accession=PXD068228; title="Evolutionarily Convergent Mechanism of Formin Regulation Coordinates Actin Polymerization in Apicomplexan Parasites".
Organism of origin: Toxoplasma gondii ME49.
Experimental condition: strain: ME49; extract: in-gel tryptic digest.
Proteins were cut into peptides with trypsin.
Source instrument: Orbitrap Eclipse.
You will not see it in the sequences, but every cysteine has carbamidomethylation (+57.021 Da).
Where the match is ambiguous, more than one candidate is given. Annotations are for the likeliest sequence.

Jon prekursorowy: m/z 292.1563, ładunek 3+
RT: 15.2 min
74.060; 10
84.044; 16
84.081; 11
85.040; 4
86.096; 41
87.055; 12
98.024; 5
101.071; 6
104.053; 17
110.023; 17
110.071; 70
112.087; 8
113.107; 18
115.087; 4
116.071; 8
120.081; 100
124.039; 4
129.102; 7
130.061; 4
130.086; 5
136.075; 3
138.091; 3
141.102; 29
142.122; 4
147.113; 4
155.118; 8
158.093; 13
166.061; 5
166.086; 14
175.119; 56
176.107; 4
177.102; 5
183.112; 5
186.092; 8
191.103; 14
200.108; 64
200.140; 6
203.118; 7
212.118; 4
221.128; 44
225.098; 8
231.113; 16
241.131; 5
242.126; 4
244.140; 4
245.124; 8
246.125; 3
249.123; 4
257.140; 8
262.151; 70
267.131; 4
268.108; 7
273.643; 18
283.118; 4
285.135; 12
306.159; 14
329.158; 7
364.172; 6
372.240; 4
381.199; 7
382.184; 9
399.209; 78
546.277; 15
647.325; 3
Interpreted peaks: {"175.12": "y1 +R", "262.15": "y2 +S", "399.21": "y3 +H", "200.11": "y3^2", "546.28": "y4 +F", "273.64": "y4^2", "647.33": "y5 +T", "158.09": "y1-17", "244.14": "y2-18", "245.12": "y2-17", "381.20": "y3-18", "382.18": "y3-17", "191.10": "y3-18^2", "87.06": "a1", "200.14": "a2", "221.13": "internal TF-28", "225.10": "internal HS", "231.11": "internal TF-18", "249.12": "internal TF", "257.14": "internal FH-28", "285.14": "internal FH", "74.06": "T immonium", "86.10": "L/I immonium", "110.07": "H immonium", "112.09": "R-17 immonium", "120.08": "F immonium"}
Shortlist:
1. NLTFHSR (confidence 99%)
Mods: none
Error: +1.6 ppm
Intensity explained: 71%
Bond coverage: 5 of 6
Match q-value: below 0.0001
Source protein: Rhoptry neck protein RON3 (RON3, S8EX30)
Measured neutral mass: 873.447 Da
Order taken from the database: N1-L2